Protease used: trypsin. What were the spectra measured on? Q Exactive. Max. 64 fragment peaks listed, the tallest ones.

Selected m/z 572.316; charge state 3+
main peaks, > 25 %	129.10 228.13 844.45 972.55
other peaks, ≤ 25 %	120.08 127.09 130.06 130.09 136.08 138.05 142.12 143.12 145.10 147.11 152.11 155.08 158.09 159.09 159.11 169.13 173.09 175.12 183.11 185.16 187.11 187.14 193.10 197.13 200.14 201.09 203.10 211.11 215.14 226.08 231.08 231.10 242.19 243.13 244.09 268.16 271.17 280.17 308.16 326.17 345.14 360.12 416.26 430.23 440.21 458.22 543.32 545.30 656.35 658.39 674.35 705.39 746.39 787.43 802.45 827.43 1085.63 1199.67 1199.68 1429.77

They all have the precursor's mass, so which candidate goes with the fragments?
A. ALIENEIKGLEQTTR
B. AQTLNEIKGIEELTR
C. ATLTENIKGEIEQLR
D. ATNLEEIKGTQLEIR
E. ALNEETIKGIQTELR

Best fit: C
The number of matched b and y ions is 1 for A, 1 for B, 12 for C, 3 for D and 1 for E.

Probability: 0.99
Peak assignments: 844.45 -> y7+; 972.55 -> y8+; 228.13 -> int. NI; 658.39 -> y5+; 145.10 -> a2+; 200.14 -> int. NI-CO; 545.30 -> y4+; 187.14 -> int. TL-CO; 175.12 -> y1+; 345.14 -> int. TEN; 416.26 -> y3+; 173.09 -> b2+; 197.13 -> int. TL-H2O; 231.10 -> int. TE; 1429.77 -> y12+; 244.09 -> int. EN; 458.22 -> int. LTEN; 215.14 -> int. TL; 1085.63 -> y9+; 787.43 -> y6+; 226.08 -> int. EN-H2O; 155.08 -> b2-H2O+; 203.10 -> int. TE-CO; 656.35 -> y11-NH3++; 1199.67 -> y10+; 158.09 -> y1-NH3+; 271.17 -> y2-NH3+; 242.19 -> int. IK; 268.16 -> b3-H2O+; 243.13 -> int. EI; 827.43 -> y7-NH3+; 543.32 -> y9++